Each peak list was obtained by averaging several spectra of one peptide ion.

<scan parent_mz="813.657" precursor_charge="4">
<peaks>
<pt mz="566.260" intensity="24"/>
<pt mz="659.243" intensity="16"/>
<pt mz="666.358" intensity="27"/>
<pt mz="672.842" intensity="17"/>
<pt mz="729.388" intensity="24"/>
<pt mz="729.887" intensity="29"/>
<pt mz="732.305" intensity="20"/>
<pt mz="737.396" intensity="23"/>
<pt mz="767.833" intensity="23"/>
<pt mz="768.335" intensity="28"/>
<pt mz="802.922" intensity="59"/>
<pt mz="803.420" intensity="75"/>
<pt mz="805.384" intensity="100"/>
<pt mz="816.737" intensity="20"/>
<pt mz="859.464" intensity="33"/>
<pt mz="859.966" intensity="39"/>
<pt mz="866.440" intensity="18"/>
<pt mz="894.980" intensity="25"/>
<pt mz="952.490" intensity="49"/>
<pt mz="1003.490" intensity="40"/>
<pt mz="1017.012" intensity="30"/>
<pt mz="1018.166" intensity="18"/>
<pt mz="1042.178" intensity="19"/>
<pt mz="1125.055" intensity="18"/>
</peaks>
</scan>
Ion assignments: 566.260 b7; 659.243 internal PTSEED; 666.358 y6; 672.842 y12^2+; 729.388 y13^2+; 729.887 y13^2+ iso1; 732.305 b16^2+; 737.396 y7; 767.833 b17^2+; 768.335 b17^2+ iso1; 802.922 y14^2+; 803.420 y14^2+ iso1; 805.384 b10; 859.464 y15^2+; 859.966 y15^2+ iso1; 866.440 y8; 894.980 y16^2+; 952.490 y17^2+; 1003.490 b12; 1017.012 y18^2+; 1018.166 y29^3+; 1125.055 b23^2+
Candidate: GAAASAHPAAPTSEEDALFIDLLHEAPLSGHR
Reliability: 0.90
Could also be: none
Monoisotopic mass: 3250.6007 Da
Explained intensity: 95%
Bond coverage: 15 of 31

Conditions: Sample source (organism): Zea mays. Precursor fragmentation: CID.